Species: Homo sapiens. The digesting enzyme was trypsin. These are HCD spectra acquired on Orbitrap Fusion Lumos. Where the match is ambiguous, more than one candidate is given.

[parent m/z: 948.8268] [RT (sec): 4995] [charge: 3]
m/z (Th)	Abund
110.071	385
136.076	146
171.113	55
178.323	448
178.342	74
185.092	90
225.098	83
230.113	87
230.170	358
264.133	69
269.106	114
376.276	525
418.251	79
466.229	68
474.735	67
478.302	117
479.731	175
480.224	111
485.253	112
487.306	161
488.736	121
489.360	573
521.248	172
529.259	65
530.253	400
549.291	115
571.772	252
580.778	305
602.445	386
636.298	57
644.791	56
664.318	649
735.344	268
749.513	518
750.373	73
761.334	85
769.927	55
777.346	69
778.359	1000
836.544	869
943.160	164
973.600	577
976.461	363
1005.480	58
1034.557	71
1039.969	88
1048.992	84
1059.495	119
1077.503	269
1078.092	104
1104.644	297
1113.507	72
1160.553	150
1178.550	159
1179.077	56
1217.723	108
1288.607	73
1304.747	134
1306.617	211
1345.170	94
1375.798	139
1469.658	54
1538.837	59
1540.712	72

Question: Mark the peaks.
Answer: 110.071 -> immonium H; 136.076 -> immonium Y; 225.098 -> HS internal; 230.113 -> TQ internal; 230.170 -> tag ion; 269.106 -> MH internal; 376.276 -> y1; 418.251 -> b2; 478.302 -> y6-H2O++; 485.253 -> HSFI internal; 487.306 -> y6++; 489.360 -> y2; 529.259 -> PTTTQ internal; 549.291 -> b3; 602.445 -> y3; 664.318 -> b4; 749.513 -> y4; 761.334 -> b5-NH3; 769.927 -> y11++; 778.359 -> b5; 836.544 -> y5; 943.160 -> p-NH3+++; 973.600 -> y6; 976.461 -> b7; 1039.969 -> b17-NH3++; 1059.495 -> b8-H2O; 1077.503 -> b8; 1104.644 -> y7; 1113.507 -> b18-NH3++; 1160.553 -> b9-H2O; 1178.550 -> b9; 1217.723 -> y8; 1288.607 -> b10-H2O; 1304.747 -> y9; 1306.617 -> b10; 1375.798 -> y10; 1540.712 -> b12

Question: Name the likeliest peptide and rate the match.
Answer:
1. [TMT6plex]-STMDNPTTTQYASLMHSFILK[TMT6plex] [firm]

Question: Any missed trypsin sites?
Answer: None.

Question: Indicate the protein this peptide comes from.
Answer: Dynein light chain roadblock-type 1 (DYNLRB1, Q9NP97), residues 32 to 52.